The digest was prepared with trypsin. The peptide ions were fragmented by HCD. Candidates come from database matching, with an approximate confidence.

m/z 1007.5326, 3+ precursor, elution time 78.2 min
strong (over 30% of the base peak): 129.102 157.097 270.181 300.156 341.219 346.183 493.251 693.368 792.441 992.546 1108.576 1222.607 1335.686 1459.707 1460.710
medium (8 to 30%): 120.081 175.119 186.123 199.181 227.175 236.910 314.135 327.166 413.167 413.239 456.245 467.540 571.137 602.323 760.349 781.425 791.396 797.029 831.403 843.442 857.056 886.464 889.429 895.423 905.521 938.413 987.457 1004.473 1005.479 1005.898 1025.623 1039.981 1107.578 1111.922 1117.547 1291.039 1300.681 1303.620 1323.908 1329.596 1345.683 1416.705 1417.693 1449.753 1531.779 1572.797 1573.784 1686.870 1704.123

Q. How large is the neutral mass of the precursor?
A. The expression (m/z − 1.00728) × 3 evaluates to 3019.576 Da.

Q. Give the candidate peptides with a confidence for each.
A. [Carbamyl]-LLADPTGAFGKETDLLLDDSLVSIFGNR
Conf.: 99%

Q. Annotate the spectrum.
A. 270.181 = b(2) | 693.368 = y(6) | 792.441 = y(7) | 157.097 = b(1) | 129.102 = a(1) | 1222.607 = y(11) | 1335.686 = y(12) | 300.156 = int(LAD) | 493.251 = y(4) | 1460.710 = b(14) 13C | 992.546 = y(9) | 346.183 = y(3) | 1459.707 = b(14) | 341.219 = b(3) | 1108.576 = y(10) 13C | 905.521 = y(8) | 1107.578 = y(10) | 227.175 = int(LL) | 199.181 = int(LL-CO) | 175.119 = y(1) | 843.442 = b(16) 2+ | 456.245 = b(4) | 314.135 = int(DPT) | 1572.797 = b(15) | 186.123 = int(GK) | 120.081 = imm. F | 327.166 = int(PTGA)

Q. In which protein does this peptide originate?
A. Peroxiredoxin-5, mitochondrial (PRDX5, P30044), residues 149 to 176.

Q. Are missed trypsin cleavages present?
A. Cleavage did not occur after K11; the total is 1.

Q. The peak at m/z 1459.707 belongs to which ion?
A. The ion at m/z 1459.707 is b(14), corresponding to the first 14 residues (LLADPTGAFGKETD), charge 1+.

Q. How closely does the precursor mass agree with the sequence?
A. Against the calculated m/z of 1007.5240, the error is +8.5 ppm.